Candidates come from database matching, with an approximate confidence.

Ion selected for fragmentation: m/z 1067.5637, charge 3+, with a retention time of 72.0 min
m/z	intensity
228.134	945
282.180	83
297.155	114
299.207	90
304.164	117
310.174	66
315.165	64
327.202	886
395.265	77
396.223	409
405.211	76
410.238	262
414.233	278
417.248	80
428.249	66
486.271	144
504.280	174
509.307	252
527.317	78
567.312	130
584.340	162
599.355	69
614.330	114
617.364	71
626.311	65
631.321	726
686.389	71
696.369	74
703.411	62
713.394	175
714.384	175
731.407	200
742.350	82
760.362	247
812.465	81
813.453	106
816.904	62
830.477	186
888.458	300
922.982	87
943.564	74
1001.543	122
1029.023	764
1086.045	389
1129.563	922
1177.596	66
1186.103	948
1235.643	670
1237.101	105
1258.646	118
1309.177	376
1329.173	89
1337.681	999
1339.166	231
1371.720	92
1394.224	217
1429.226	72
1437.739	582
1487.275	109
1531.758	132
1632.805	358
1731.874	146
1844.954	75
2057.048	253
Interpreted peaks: 631.32 -> y5+, 760.36 -> y6+ +E, 888.46 -> y7+ +K, 1001.54 -> y8+ +I, 1258.65 -> y10+ +EQ, 1371.72 -> y11+ +L, 1531.76 -> y12+ +C[+57.0215], 1632.81 -> y13+ +T, 816.90 -> y13++, 1731.87 -> y14+ +V, 1844.95 -> y15+ +L, 922.98 -> y15++, 2057.05 -> y17+ +PD, 1029.02 -> y17++, 1086.05 -> y18++ +N, 1129.56 -> y19++ +S, 1186.10 -> y20++ +I, 1235.64 -> y21++ +V, 1309.18 -> y22++ +F, 1337.68 -> y23++ +G, 1394.22 -> y24++ +L, 1437.74 -> y25++ +S, 1487.28 -> y26++ +V, 228.13 -> b2+ +NL, 327.20 -> b3+ +V, 414.23 -> b4+ +S, 527.32 -> b5+ +L, 584.34 -> b6+ +G, 731.41 -> b7+ +F, 830.48 -> b8+ +V, 943.56 -> b9+ +I, 742.35 -> y6-H2O+, 1177.60 -> y20-NH3++, 1329.17 -> y23-NH3++, 1429.23 -> y25-NH3++, 310.17 -> b3-NH3+, 396.22 -> b4-H2O+, 509.31 -> b5-H2O+, 567.31 -> b6-NH3+, 713.39 -> b7-H2O+, 714.38 -> b7-NH3+, 812.47 -> b8-H2O+, 813.45 -> b8-NH3+, 299.21 -> a3+, 703.41 -> a7+, 297.16 -> internal-ISN-H2O, 304.16 -> internal-GFV, 315.17 -> internal-ISN, 405.21 -> internal-SLGF, 417.25 -> internal-LGFV
Candidate: NLVSLGFVISNPDLVTC[+57.0215]LEQIKEPC[+57.0215]NLK - near certain
Formula: C141H234N36O44S2
Theoretical neutral mass: 3199.6621 Da
Error: +2.2 ppm
Matched intensity: 90%
Backbone bonds with an ion: 20 of 27
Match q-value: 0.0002
Taxon: Homo sapiens
Neutral mass: 3199.669 Da
Order not fixed by the main ion series: N1-L2, P12-D13, E19-Q20, P24-K28

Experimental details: Biological source: Homo sapiens. Sample details: strain: HEK293T; material: cells; genotype: FLAG-KAP1 overexpression. The digest was prepared with trypsin. Instrument: Q Exactive; fragmentation: HCD.